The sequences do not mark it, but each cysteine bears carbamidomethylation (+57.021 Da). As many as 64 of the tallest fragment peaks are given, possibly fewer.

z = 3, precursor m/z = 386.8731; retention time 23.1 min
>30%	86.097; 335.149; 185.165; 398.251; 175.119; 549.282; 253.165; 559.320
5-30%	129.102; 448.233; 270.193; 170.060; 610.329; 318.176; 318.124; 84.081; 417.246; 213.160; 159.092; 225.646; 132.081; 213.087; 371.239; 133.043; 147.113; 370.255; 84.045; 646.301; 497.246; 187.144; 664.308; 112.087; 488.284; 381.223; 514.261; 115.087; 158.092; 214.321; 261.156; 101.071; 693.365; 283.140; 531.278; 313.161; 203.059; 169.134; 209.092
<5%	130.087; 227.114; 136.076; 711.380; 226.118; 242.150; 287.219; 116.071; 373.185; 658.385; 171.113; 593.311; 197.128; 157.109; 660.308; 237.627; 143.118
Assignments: {"y1 +R": 175.119, "y2 +C": 335.149, "y3 +I": 448.233, "y4 +T": 549.282, "y5 +D": 664.308, "b2 +LR": 270.193, "b3 +Q": 398.251, "b5 +PD": 610.329, "b6 +T": 711.380, "y1-H2O": 157.109, "y1-NH3": 158.092, "y2-NH3": 318.124, "y5-H2O": 646.301, "y8-H2O^2+": 514.261, "b2-NH3": 253.165, "b3-NH3": 381.223, "b6-H2O": 693.365, "a3": 370.255, "PD internal": 213.087, "QP internal": 226.118, "RQPD internal": 497.246, "Imm-Q-NH3": 84.045, "Imm-L/I": 86.097, "Imm-Q": 101.071, "Imm-R-NH3": 112.087, "Imm-C(cam)": 133.043}
Ranked matches:
1. LRQPDTICR (99%)
Modifications: only the fixed ones | Monoisotopic mass: 1157.5975 Da | Precursor error: -0.0 ppm | Protein's organism: Dreissena polymorpha

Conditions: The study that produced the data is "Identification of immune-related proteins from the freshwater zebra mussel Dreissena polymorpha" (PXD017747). Species sampled: Dreissena polymorpha. Peptides were generated by digestion with trypsin. MS instrument: Q Exactive HF.